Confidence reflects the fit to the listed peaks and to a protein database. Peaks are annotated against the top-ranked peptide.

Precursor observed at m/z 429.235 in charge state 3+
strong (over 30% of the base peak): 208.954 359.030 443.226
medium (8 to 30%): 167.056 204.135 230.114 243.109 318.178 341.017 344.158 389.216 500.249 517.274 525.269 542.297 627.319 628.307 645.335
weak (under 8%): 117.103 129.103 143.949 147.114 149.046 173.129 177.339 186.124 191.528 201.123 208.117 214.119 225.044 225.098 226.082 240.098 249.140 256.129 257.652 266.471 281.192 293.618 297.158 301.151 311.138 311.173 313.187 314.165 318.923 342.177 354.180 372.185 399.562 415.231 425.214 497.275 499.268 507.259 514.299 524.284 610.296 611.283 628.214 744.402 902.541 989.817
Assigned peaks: 129.103 = y1-18; 147.114 = y1; 173.129 = a2; 186.124 = y2-18; 201.123 = b2; 204.135 = y2; 214.119 = int(NV); 230.114 = int(TQ); 243.109 = int(QN); 301.151 = y3-17; 311.173 = b3-18; 313.187 = int(NVV); 318.178 = y3; 342.177 = int(QNV); 344.158 = int(TQN); 372.185 = y4-17; 389.216 = y4; 415.231 = a4; 425.214 = b4-18; 443.226 = b4; 500.249 = y5-17; 514.299 = a5; 517.274 = y5; 524.284 = b5-18; 525.269 = b5-17; 542.297 = b5; 628.307 = y6-17; 645.335 = y6; 744.402 = y7
Peptide matches:
#1 VTQNVVQQANGK: 99%
Molecular formula: C53H92N18O19
Share of listed intensity explained: 53%
Protein match: Cell division cycle protein 20 homolog B (CDC20B, Q86Y33)
Neutral mass: 1284.683 Da
Stretches of unproven order: V1-T2, Q3-N4

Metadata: Sample: Homo sapiens. Precursors were fragmented using HCD.